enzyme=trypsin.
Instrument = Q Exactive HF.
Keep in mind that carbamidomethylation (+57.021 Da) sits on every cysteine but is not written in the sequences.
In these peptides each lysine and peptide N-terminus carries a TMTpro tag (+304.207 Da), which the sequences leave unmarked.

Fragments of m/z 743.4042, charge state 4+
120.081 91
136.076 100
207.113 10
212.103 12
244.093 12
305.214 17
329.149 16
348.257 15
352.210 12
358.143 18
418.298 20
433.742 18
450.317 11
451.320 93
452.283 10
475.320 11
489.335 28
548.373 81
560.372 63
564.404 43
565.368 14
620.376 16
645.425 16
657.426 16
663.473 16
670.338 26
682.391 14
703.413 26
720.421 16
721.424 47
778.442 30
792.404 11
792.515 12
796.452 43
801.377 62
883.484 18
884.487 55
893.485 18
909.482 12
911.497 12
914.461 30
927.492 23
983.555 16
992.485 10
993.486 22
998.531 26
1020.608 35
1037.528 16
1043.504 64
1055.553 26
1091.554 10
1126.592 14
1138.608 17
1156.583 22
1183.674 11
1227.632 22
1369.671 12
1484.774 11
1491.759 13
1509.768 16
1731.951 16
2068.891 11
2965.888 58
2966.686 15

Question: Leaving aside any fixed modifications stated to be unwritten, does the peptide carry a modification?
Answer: None.

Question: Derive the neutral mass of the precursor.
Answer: The expression (m/z − 1.00728) × 4 evaluates to 2969.588 Da.

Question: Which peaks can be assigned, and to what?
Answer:
y1: 451.320
y2: 564.404
y3: 663.473
y4: 792.515
y6: 1020.608
y7: 1183.674
b1: 452.283
b2: 565.368
b5: 796.452
b6: 927.492
b7: 998.531
b8: 1055.553
b9: 1126.592
b10: 1227.632
b5-H2O: 778.442
b6-H2O: 909.482
b13-H2O: 1509.768
internal PME: 358.143
F immonium: 120.081
Y immonium: 136.076
tag ion: 305.214

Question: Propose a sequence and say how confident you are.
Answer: FISGSMAGATAQTFIYPMEVLK (confidence 0.99)

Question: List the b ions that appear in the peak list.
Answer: b1, b2, b5, b6, b7, b8, b9 and b10.

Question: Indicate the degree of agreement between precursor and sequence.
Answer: Theoretical m/z = 743.4046, thus error = -0.5 ppm.

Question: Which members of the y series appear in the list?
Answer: y1, y2, y3, y4, y6 and y7.

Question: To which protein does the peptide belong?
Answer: Mitochondrial adenyl nucleotide antiporter SLC25A24 (Slc25a24, B1WC67), residues 290 to 311.